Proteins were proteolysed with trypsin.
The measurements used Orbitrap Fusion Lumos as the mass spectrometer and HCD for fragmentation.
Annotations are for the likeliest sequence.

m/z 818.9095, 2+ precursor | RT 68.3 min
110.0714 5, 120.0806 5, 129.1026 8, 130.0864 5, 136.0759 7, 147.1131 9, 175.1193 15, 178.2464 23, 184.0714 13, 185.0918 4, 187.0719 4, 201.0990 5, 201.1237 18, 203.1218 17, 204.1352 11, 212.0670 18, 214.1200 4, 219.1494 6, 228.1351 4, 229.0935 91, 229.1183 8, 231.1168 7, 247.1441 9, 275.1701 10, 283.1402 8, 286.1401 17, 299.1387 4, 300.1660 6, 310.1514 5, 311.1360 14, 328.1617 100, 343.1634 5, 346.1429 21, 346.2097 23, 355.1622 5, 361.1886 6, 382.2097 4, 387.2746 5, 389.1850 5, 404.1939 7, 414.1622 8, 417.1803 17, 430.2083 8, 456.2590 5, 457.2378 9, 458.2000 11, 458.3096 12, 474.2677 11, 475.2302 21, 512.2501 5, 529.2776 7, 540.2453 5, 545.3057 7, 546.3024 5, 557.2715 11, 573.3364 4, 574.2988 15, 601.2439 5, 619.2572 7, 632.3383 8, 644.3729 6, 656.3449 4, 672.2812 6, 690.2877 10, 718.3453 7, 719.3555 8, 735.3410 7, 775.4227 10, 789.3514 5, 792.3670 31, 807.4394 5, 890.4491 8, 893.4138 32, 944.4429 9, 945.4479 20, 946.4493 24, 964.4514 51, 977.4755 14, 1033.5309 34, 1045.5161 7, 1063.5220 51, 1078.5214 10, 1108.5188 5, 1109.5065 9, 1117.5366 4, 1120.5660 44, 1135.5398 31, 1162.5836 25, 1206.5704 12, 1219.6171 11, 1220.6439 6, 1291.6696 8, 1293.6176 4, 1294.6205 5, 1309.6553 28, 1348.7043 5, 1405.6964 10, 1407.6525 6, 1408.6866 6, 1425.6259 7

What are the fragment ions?
147.1131 (y1 +K), 204.1352 (y2 +G), 275.1701 (y3 +A), 346.2097 (y4 +A), 474.2677 (y5 +Q), 545.3057 (y6 +A), 632.3383 (y7 +S), 735.3410 (y8 +C), 792.3670 (y9 +G), 893.4138 (y10 +T), 964.4514 (y11 +A), 1063.5220 (y12 +V), 1162.5836 (y13 +V), 1309.6553 (y14 +F), 229.0935 (b2 +NN), 328.1617 (b3 +V), 475.2302 (b4 +F), 574.2988 (b5 +V), 129.1026 (y1-H2O), 130.0864 (y1-NH3), 457.2378 (y5-NH3), 946.4493 (y11-H2O), 1045.5161 (y12-H2O), 212.0670 (b2-NH3), 310.1514 (b3-H2O), 311.1360 (b3-NH3), 458.2000 (b4-NH3), 557.2715 (b5-NH3), 656.3449 (b6-NH3), 201.0990 (a2), 300.1660 (a3), 546.3024 (a5), 214.1200 (internal NV), 219.1494 (internal VF-CO), 247.1441 (internal VF), 361.1886 (internal NVF), 120.0806 (imm F)

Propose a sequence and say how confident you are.
1. NNVFVVATGCSAQAAGK - 99%

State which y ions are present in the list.
y1, y2, y3, y4, y5, y6, y7, y8, y9, y10, y11, y12, y13 and y14.

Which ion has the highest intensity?
That peak, m/z 328.1617, is b3: the first 3 residues (NNV), charge 1+.

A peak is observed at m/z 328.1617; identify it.
Ion: b3. m/z: 328.1617. Corresponds to the first 3 residues (NNV), charge 1+.